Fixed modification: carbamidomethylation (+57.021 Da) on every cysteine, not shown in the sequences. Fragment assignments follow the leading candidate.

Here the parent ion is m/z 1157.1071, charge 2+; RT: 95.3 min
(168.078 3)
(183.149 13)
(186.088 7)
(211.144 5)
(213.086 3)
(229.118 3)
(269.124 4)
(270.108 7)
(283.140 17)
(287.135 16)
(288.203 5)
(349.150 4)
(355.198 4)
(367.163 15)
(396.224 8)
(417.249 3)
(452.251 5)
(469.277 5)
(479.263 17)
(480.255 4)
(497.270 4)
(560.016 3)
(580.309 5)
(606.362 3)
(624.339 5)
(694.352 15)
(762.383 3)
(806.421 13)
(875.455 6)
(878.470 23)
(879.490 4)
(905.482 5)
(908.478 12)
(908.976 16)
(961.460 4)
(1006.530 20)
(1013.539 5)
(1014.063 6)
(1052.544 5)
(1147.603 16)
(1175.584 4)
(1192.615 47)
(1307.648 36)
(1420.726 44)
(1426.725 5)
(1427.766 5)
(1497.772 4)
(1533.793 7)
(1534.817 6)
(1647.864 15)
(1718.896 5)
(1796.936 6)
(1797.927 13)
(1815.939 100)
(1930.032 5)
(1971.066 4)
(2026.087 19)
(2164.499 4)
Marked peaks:
168.078 → b2-H2O
183.149 → int PL-CO
186.088 → b2
211.144 → int PL
229.118 → int LD
269.124 → b3-H2O
270.108 → b3-NH3
283.140 → int PAN
287.135 → b3
288.203 → y2
367.163 → b4-NH3
396.224 → int LPAN
417.249 → y3
469.277 → a5
479.263 → b5-H2O
497.270 → b5
580.309 → y4
606.362 → int PLPANI
624.339 → int PANILD
694.352 → y5
762.383 → b8-NH3
875.455 → b9-NH3
878.470 → y7
908.478 → y15 2+
908.976 → y15 2+ M+1
1006.530 → y8
1013.539 → y17 2+
1147.603 → p-H2O 2+
1175.584 → y9-NH3
1192.615 → y9
1307.648 → y10
1420.726 → y11
1533.793 → y12
1647.864 → y13
1718.896 → y14
1797.927 → y15-H2O
1815.939 → y15
2026.087 → y17
Candidates: {"QGTPLPANILDWQALNYEIR with an M+1 precursor": 0.90}
Elemental formula: C105H162N28O31 | Calculated mass: 2311.1961 Da | Matched intensity: 85% | Protein: Serum amyloid P-component (APCS, P02743) | Neutral mass: 2312.200 Da (M+1 peak) | Order taken from the database: Q1-G2, P4-L5, A14-L15, I19-R20

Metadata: The material is from Homo sapiens. The sample: material: lung tissue; clinical group: adjacent non-malignant lung tissue; method: nanoLC-MS/MS, Q Exactive Plus, data-dependent, label-free. MS/MS fragmentation: HCD.